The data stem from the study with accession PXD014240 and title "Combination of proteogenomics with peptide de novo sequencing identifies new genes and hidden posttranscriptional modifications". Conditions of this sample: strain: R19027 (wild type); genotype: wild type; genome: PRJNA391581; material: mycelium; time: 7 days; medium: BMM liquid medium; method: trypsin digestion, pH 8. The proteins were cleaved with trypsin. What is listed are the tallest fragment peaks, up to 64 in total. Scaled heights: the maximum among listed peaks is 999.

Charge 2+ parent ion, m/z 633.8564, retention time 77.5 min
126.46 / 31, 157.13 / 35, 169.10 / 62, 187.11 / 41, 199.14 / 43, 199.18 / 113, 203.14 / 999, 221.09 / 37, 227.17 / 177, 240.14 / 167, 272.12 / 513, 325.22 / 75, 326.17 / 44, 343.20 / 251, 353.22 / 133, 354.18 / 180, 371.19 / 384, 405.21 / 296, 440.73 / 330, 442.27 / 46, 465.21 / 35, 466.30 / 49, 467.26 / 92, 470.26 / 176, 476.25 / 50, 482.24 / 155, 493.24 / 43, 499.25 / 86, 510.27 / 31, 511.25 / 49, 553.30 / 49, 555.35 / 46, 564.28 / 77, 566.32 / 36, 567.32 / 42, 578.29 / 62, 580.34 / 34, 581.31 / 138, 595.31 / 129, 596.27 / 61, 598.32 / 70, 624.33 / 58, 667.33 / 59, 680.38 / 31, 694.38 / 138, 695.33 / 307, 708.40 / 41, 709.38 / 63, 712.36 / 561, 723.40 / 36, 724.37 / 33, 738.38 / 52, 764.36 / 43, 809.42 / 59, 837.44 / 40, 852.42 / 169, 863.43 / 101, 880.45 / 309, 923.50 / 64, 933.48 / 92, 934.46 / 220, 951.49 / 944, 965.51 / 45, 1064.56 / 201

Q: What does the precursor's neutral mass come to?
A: It comes to 1265.698 Da, via (m/z − 1.00728) × 2.

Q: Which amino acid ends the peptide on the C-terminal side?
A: Alanine [A].

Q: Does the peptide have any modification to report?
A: The answer is no.

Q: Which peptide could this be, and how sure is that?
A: VGDVVGANPAAILA (prob. 99%)

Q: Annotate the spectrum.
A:
ion	m/z
y2	203.14
b11	951.49
b8	712.36
b3	272.12
b4	371.19
b10	880.45
b8-NH3	695.33
a4	343.20
b11-NH3	934.46
int(ANPA)	354.18
int(IL)	227.17
b5	470.26
int(PAA)	240.14
int(PAAI)	353.22
int(IL-CO)	199.18
b10-NH3	863.43
b11-H2O	933.48
b7	598.32
int(PA)	169.10
b9	809.42
int(PAAIL)	466.30
a5	442.27
y6	555.35
int(VV)	199.14
y8-NH3	723.40

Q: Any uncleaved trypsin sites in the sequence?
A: Missed sites: 0.

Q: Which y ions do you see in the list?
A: y2 and y6.